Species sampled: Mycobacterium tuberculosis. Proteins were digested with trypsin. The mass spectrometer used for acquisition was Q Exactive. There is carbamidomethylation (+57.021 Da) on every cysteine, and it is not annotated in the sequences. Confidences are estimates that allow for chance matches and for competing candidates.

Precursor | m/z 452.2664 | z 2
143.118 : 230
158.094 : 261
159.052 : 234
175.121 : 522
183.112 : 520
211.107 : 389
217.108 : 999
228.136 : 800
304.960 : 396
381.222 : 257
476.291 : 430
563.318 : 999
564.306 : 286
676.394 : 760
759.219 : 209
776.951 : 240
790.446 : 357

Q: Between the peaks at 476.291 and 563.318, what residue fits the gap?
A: The match is serine (S): gap 87.027, residue mass 87.032.

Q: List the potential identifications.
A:
1) LNLSSITR [0.99]

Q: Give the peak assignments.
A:
  563.32 y5
  228.14 b2
  175.12 y1
  476.29 y4
  211.11 b2-NH3
  790.45 y7
  158.09 y1-NH3